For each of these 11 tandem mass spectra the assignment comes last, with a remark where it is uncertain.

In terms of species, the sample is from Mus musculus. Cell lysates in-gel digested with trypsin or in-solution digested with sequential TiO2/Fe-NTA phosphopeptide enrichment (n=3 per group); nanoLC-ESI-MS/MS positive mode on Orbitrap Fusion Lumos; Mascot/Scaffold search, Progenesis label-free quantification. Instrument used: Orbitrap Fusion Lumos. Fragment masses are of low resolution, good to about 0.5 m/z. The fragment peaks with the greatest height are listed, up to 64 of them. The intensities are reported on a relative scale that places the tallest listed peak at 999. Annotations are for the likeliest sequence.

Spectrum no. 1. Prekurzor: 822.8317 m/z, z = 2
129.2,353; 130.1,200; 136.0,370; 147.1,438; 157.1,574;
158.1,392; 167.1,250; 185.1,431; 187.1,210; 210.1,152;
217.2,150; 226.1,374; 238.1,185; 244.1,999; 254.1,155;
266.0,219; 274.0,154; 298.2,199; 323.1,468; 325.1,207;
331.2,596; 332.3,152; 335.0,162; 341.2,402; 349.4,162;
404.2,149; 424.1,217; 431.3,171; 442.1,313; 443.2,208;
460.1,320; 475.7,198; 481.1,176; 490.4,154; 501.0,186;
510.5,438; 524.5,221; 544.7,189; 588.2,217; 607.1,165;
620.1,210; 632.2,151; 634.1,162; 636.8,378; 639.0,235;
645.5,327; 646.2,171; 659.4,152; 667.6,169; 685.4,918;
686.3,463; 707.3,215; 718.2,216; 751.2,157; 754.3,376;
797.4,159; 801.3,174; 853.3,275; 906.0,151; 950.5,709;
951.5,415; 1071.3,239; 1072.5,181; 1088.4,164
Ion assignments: y1-H2O (129.2); y1 (147.1); y2-H2O (226.1); b3-H2O (238.1); y2 (244.1); b4-H2O (325.1); y3 (331.2); y4 (460.1); y5 (588.2); y6 (685.4); y6 isotope (686.3); y7-H3PO4 (754.3); y9-H3PO4 (950.5); y8 (951.5)
Putative peptide: GTPSSS(ph)PVS(ph)PQESPK (35%) / GTPS(ph)SSPVS(ph)PQESPK (30%) / GT(ph)PSSSPVS(ph)PQESPK (20%) / GTPSS(ph)SPVS(ph)PQESPK (10%)
These differ only in where the modification sits.
Species: Mus musculus

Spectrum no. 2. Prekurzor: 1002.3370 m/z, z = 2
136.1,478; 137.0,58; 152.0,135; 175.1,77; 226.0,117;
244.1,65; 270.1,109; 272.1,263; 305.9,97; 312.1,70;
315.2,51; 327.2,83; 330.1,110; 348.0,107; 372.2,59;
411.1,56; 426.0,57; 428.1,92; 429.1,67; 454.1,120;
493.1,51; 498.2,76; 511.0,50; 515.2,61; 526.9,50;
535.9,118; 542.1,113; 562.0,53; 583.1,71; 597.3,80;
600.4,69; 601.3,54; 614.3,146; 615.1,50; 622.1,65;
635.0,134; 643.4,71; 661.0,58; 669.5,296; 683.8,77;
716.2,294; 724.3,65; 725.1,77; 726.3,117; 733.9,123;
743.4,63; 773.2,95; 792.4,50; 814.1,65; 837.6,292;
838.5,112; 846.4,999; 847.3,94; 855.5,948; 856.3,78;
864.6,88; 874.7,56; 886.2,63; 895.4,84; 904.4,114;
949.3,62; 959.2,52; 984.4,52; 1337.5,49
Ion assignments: y1 (175.1); b2-H2O (226.0); b2 (244.1); y2 (272.1); y3-NH3 (411.1); y3 (428.1); y4-NH3 (498.2); y4 (515.2); y9-H3PO4^2 (535.9); y5-NH3 (597.3); y10-H3PO4^2 (600.4); y5 (614.3); y11-H3PO4^2 (683.8); y6-NH3 (726.3); y6 (743.4); y8-NH3 (984.4)
Putative peptide: ENES(ph)S(ph)ES(ph)EEEVSRPR (99%)
Share of listed intensity explained: 19%
Species: Mus musculus

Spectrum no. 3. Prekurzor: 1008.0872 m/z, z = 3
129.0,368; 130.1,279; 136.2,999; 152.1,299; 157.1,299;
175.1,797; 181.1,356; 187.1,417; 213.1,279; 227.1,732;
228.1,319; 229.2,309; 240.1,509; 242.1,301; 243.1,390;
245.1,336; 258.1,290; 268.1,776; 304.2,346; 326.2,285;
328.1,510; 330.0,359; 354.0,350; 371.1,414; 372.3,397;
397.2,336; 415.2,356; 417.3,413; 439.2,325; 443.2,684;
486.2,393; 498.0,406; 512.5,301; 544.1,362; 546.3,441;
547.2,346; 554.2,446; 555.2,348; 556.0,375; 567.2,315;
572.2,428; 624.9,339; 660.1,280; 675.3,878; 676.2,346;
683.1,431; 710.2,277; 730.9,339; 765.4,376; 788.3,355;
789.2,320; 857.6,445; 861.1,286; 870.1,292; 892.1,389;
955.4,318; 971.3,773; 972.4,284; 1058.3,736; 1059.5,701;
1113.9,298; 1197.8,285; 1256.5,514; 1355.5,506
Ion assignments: none made
Putative peptide: unassigned

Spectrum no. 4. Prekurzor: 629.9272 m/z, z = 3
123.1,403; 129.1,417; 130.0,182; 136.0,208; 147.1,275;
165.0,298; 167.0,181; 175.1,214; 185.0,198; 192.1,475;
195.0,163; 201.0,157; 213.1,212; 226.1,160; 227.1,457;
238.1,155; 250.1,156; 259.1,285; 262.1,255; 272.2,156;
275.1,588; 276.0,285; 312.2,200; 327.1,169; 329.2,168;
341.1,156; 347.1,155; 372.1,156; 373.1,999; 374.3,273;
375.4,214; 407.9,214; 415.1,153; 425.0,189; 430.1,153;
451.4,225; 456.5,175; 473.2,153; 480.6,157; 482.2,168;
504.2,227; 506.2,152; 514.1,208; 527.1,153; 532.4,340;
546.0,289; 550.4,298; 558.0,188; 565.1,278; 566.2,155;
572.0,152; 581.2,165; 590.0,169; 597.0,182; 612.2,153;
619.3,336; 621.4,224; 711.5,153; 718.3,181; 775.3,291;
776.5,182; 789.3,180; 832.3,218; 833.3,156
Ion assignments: y1-H2O (129.1); y1 (147.1); b2-NH3 (259.1); y2 (262.1); b3 (347.1); y4 (504.2); y10-H3PO4^2 (550.4); y5 (619.3); y6 (718.3); y7 (832.3)
Putative peptide: M(ox)QAESQS(ph)PTNVDLEDK (85%) / M(ox)QAESQSPT(ph)NVDLEDK (10%) / M(ox)QAES(ph)QSPTNVDLEDK (5%)
These differ only in where the modification sits.
Share of listed intensity explained: 18%
Species: Mus musculus

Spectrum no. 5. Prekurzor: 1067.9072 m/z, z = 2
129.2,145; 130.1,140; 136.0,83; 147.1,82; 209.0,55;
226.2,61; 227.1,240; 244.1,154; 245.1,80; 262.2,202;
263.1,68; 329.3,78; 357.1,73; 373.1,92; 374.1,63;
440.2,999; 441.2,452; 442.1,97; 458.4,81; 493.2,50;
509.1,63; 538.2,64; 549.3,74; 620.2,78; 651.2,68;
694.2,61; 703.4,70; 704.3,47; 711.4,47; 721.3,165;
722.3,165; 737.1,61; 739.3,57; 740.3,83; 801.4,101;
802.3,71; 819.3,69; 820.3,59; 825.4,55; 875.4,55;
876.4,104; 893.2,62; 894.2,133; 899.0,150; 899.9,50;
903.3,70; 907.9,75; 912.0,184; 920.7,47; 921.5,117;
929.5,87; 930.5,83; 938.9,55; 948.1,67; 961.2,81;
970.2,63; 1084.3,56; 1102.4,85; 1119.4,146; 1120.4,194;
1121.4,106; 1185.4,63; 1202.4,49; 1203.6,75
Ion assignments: none made
Putative peptide: no peptide assigned

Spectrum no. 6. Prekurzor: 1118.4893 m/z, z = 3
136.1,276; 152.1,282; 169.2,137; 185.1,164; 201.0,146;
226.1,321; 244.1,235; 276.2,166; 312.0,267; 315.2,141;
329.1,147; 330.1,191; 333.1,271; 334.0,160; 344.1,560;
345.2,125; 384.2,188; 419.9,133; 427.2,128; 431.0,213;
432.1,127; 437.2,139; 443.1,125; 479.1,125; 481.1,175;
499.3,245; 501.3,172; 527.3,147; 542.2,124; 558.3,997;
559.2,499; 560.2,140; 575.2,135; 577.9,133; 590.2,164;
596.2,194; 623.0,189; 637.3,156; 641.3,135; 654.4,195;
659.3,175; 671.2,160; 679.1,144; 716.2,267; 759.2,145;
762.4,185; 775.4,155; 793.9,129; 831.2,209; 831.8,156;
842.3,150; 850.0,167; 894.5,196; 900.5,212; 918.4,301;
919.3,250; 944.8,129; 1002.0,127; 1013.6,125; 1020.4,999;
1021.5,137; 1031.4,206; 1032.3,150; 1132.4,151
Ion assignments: none made
Putative peptide: unknown

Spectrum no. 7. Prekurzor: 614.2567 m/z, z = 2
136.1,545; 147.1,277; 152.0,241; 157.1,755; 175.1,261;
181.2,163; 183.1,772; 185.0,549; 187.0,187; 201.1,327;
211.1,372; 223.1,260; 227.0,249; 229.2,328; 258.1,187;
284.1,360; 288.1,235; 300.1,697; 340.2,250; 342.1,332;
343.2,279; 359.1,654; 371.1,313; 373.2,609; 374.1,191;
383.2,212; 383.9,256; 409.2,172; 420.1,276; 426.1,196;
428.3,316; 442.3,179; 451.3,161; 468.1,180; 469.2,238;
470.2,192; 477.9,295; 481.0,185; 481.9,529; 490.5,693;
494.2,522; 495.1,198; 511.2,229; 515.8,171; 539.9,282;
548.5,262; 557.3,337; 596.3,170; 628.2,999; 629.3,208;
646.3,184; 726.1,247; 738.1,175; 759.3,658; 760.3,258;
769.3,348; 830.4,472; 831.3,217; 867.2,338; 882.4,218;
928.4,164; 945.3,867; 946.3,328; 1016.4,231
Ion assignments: a2 (157.1); y1 (175.1); b2 (185.0); b3 (300.1); y3 (359.1); b4 (371.1); y4-H3PO4 (428.3); y5-H3PO4 (557.3); y6-H3PO4 (628.2); y6-H3PO4 isotope (629.3); y6 (726.1); y7-H3PO4 (759.3); y7-H3PO4 isotope (760.3); y8-H3PO4 (830.4); y8-H3PO4 isotope (831.3); y8 (928.4); y9-H3PO4 (945.3); y9-H3PO4 isotope (946.3); y10-H3PO4 (1016.4)
Putative peptide: LADAMAES(ph)PSR (99%)
Share of listed intensity explained: 40%
Species: Mus musculus

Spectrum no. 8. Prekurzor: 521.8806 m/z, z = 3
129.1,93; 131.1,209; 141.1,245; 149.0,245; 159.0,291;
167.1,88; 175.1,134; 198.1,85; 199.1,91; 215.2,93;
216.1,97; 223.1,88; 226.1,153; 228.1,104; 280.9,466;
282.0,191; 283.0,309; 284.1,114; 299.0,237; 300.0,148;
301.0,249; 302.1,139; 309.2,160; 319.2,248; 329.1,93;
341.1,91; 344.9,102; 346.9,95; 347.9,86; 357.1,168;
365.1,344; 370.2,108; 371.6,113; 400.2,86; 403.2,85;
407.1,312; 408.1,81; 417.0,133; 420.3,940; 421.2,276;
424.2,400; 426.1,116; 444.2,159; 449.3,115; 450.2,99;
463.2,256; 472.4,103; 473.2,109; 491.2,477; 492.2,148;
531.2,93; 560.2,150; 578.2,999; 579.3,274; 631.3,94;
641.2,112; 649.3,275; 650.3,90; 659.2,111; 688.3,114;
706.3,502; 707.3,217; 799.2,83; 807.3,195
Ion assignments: b2 (159.0); y1 (175.1); y3 (319.2); b4-H2O (357.1); y4-NH3 (403.2); y4 (420.3); y4 isotope (421.2); b5-H3PO4 (444.2); y5-H2O (473.2); y5 (491.2); y5 isotope (492.2); y6 (578.2); y6 isotope (579.3); y7-H2O (631.3); y7 (649.3); y7 isotope (650.3); b7-H3PO4 (659.2); y8 (706.3); y8 isotope (707.3); y9 (807.3)
Putative peptide: TGSES(ph)SQTGASATSGR (45%) / TGSESS(ph)QTGASATSGR (25%) / TGS(ph)ESSQTGASATSGR (20%)
These differ only in where the modification sits.
Species: Mus musculus

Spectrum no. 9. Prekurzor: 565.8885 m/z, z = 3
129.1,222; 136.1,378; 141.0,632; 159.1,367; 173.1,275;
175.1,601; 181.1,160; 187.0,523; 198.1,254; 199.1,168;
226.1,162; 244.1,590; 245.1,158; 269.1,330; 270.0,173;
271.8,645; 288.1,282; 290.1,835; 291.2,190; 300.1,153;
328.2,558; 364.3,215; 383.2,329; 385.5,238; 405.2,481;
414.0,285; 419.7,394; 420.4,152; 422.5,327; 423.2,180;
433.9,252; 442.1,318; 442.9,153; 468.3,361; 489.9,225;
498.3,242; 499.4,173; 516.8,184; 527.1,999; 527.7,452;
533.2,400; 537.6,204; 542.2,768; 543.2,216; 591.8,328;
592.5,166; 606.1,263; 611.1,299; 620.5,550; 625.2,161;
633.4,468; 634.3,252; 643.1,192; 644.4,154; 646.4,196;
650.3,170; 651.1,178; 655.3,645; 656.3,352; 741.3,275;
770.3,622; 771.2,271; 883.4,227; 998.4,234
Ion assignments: a2 (159.1); y1 (175.1); b2 (187.0); b3-H2O (226.1); b3 (244.1); y4^2 (271.8); y2 (290.1); y5^2 (328.2); y3 (405.2); y7^2 (442.1); p-H3PO4^3 (533.2); y4 (542.2); y4 isotope (543.2); y10-H3PO4^2 (591.8); b12^2 (646.4); y5 (655.3); y5 isotope (656.3); y6 (770.3); y6 isotope (771.2); y7 (883.4); y8 (998.4)
Putative peptide: ADGATS(ph)DDLDLHDDR (90%) / ADGAT(ph)SDDLDLHDDR (5%)
These differ only in where the modification sits.
Share of listed intensity explained: 44%
Species: Mus musculus

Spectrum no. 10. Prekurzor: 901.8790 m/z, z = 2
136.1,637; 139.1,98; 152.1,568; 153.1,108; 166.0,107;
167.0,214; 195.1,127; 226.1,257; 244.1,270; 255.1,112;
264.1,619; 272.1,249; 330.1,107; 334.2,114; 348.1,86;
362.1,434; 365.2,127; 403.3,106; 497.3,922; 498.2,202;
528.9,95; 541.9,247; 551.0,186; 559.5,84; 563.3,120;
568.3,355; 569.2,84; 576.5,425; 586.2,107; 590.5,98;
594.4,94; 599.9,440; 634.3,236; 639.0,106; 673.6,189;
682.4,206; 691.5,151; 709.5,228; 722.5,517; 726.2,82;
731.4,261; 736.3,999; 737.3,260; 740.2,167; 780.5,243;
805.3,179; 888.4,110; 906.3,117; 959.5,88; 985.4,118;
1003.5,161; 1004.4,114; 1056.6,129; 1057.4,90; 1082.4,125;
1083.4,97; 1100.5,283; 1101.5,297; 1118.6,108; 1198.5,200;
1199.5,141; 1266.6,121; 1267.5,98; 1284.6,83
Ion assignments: b2-H2O (226.1); b2 (244.1); y2-NH3 (255.1); y2 (272.1); y8-H3PO4^2 (403.3); y4 (497.3); y4 isotope (498.2); y5 (568.3); y5 isotope (569.2); y11^2 (599.9); y12-H3PO4^2 (634.3); y7 (736.3); y7 isotope (737.3); y14^2 (780.5); y8-H3PO4 (805.3); y10-H3PO4 (1003.5); y9 (1004.4); y11-H3PO4 (1100.5); y10 (1101.5); y11 (1198.5); y11 isotope (1199.5)
Putative peptide: ENPPS(ph)PPTS(ph)PAAPQPR (95%)
Share of listed intensity explained: 43%
Species: Mus musculus

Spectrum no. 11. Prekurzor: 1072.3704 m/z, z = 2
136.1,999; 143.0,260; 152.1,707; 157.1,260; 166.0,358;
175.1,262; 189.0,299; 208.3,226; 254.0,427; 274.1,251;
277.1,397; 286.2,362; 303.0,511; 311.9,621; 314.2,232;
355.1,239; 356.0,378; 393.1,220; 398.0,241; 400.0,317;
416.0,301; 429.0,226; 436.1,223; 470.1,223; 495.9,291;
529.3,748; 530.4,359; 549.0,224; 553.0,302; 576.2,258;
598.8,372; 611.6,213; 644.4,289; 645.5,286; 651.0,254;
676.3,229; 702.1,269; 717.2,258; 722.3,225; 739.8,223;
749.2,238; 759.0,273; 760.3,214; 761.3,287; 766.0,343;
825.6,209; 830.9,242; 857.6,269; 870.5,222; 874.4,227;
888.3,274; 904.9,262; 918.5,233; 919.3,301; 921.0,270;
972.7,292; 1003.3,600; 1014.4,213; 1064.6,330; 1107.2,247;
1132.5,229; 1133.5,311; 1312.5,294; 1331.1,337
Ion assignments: none made
Putative peptide: unidentified